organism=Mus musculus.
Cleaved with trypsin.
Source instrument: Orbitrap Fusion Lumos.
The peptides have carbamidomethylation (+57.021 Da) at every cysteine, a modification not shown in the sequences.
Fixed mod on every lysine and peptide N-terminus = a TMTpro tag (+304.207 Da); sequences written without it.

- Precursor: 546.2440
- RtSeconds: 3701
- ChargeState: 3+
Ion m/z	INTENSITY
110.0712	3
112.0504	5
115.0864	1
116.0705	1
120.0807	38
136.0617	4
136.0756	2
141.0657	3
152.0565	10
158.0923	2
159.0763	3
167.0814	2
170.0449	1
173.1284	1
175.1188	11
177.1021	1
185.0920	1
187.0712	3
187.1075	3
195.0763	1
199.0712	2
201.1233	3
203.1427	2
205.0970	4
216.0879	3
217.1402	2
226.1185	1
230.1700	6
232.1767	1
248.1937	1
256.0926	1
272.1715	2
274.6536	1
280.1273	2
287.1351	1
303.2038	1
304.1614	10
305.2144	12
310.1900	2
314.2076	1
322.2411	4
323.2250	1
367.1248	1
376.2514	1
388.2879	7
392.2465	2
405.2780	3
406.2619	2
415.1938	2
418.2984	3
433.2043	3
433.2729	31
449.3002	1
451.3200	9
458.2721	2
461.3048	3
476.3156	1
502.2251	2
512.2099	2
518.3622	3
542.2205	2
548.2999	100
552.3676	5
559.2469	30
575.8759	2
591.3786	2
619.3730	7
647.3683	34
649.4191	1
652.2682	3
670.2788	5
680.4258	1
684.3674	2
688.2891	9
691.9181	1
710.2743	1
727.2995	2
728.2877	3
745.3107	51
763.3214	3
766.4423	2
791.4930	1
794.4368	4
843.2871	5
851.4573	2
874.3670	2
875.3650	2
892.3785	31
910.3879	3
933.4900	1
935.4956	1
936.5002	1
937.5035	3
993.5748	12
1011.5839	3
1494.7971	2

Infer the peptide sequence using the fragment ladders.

Precursor record: m/z 546.2440 | charge 3+ | neutral mass 1635.710 Da.

Take water plus a proton (19.018) as the start and read the y series from the C-terminus:
y1 175.1188: +156.1010 = R
y2 304.1614: +129.0426 = E
y3 433.2043: +129.0429 = E
y ion 843.2871: +410.0828 = a gap (residues unknown)
From the last y ion to the intact peptide (MH+): 793.43 = a gap (residues unknown)

b-ion ladder, read starting at the N-terminus, from a single proton (1.007):
b1 433.2729: +432.2656 = Q with the terminal +304.21
b2 548.2999: +115.0270 = D
b3 647.3683: +99.0684 = V
b4 794.4368: +147.0685 = F
b5 851.4573: +57.0205 = G

Joining the ladders at b 851.4573 and y 433.2043: 353.06 = a gap (residues unknown)

What the steps support is QDVFG[gap 353.06]EER; they leave the rest open.

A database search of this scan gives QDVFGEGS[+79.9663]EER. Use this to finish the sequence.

353.06 Da is EGS[+79.9663], whose residues add up to 353.062.
Total: 1635.710 Da calculated, 1635.710 Da from the precursor.

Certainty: 0.99
Marked peaks: 175.1188 (y1), 304.1614 (y2), 433.2043 (y3), 843.2871 (y7), 433.2729 (b1), 548.2999 (b2), 647.3683 (b3), 794.4368 (b4), 851.4573 (b5), 158.0923 (y1-NH3), 287.1351 (y2-NH3), 415.1938 (y3-H2O), 502.2251 (y4-H3PO4), 559.2469 (y5-H3PO4), 280.1273 (y5-H3PO4 2+), 688.2891 (y6-H3PO4), 745.3107 (y7-H3PO4), 892.3785 (y8-H3PO4), 405.2780 (a1), 619.3730 (a3), 766.4423 (a4), 159.0763 (internal GE-CO), 177.1021 (internal FG-CO), 187.0712 (internal GE), 205.0970 (internal FG), 120.0807 (Imm-F), 305.2144 (tag ion)